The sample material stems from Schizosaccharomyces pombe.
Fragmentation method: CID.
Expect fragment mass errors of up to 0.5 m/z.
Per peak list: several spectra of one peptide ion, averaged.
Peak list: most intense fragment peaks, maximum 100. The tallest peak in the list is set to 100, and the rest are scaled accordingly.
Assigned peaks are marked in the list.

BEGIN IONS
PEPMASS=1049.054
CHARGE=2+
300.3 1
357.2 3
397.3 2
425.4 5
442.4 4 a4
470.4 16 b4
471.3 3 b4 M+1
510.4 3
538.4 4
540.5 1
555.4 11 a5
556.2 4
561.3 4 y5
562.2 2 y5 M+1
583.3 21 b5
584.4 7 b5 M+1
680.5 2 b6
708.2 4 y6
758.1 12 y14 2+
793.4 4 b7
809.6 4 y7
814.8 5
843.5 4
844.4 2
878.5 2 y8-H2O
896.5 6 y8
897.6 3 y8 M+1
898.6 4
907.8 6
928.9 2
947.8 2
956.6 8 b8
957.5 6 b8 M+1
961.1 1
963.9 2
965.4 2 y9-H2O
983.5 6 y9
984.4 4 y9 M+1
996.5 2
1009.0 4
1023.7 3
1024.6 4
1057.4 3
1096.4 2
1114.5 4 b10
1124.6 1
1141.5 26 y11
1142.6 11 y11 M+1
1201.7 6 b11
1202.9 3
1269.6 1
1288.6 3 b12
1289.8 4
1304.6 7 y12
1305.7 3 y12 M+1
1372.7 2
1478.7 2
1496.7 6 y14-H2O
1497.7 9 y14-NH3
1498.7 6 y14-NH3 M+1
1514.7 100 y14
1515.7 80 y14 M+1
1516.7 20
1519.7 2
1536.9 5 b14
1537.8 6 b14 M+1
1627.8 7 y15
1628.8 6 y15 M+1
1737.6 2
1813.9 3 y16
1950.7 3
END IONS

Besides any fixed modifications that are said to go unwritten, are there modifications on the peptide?
No reportable modification.

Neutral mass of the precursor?
The m/z less the proton mass (1.00728), all multiplied by 2, is 2096.093 Da.

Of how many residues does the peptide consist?
Peptide length = 19 residues.

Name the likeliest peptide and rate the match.
  GIIWIPLYTGSSTFSNNVK	0.99

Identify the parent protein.
Pre-rRNA-processing protein crb3/ipi3 (crb3, Q10272), residues 240 to 258.